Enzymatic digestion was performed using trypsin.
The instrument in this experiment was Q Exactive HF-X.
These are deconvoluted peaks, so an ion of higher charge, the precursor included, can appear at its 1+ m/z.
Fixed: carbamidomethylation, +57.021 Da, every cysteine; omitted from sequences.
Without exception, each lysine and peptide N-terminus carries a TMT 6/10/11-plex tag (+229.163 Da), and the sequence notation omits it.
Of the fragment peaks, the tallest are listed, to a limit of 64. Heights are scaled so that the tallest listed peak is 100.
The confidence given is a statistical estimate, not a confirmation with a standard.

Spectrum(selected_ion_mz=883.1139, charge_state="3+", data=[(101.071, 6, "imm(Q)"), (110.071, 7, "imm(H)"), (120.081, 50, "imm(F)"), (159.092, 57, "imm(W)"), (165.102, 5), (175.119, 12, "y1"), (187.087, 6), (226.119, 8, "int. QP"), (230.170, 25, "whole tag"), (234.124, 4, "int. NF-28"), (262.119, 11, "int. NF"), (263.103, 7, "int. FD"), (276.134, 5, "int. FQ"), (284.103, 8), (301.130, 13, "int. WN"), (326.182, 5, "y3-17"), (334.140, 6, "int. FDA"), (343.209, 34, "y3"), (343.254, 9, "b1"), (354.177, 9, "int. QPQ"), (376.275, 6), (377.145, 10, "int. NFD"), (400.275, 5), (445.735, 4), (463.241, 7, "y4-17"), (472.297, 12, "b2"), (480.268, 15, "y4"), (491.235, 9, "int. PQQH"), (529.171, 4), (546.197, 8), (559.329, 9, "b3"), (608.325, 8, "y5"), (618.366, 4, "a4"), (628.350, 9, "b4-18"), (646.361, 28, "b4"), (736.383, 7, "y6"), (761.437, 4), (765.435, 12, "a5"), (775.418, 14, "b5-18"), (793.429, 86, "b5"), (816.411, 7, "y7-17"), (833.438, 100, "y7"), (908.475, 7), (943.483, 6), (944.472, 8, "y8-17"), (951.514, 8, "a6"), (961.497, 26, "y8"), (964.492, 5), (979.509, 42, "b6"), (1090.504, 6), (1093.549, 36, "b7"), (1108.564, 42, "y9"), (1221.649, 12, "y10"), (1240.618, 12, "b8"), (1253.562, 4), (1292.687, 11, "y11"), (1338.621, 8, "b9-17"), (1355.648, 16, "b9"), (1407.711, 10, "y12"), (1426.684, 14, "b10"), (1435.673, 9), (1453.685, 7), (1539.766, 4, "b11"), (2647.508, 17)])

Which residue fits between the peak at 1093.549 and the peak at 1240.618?
gap=147.069; residue=phenylalanine (F); residue mass=147.068

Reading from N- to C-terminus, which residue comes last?
R (arginine).

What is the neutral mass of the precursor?
In daltons, 2646.320, from (m/z − 1.00728) × 3.

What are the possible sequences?
IESSFWNFDALFQPQQHPAR [very high, 99%]

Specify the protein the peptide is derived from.
Phenylalanine--tRNA ligase alpha subunit (FARSA, Q9Y285), residues 252 to 271.